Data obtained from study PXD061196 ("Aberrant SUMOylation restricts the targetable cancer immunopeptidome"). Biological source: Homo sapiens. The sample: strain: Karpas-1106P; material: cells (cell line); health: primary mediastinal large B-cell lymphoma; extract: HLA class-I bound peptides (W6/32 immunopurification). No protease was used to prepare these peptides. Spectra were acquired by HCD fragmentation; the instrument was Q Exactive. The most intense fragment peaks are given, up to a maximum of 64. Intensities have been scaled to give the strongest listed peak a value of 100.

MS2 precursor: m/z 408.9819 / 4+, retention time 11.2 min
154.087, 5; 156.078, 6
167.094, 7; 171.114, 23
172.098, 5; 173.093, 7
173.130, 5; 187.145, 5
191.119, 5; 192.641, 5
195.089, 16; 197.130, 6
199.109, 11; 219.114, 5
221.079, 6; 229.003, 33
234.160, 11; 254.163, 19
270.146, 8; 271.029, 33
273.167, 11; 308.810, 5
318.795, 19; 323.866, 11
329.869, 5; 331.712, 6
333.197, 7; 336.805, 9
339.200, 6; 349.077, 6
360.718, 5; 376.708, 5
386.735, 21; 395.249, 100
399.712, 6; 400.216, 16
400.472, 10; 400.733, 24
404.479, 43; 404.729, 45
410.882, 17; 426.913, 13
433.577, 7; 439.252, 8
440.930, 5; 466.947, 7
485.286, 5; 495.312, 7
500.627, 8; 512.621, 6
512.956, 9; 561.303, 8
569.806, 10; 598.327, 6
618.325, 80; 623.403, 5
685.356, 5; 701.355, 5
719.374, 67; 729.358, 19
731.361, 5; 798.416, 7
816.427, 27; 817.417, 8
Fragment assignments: {"internal GH-CO": 167.094, "internal PT-CO": 171.114, "internal GH": 195.089, "internal PT": 199.109, "b2": 254.163, "b7^3": 273.167, "b6-H2O^2": 331.712, "b9^3": 339.200, "y8-H2O^2": 399.712, "b7-NH3^2": 400.733, "precursor-H2O^4": 404.479, "precursor-NH3^4": 404.729, "b12^3": 439.252, "b4": 495.312, "b14^3": 500.627, "y14^3": 512.621, "y14^3 M+1": 512.956, "y5": 561.303, "y11^2": 569.806, "y6": 618.325, "b5": 623.403, "y7": 719.374, "y8-H2O": 798.416, "y8": 816.427}
Candidate peptides:
1. PRLQKGHPTGSRLAD 99%
Modified residues: none
Share of listed intensity explained: 49%
Bonds covered: 10 of 14
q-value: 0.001
Measured neutral mass: 1631.898 Da
Residues whose order the peaks leave open: L3-Q4, G6-H7, S11-R12, L13-A14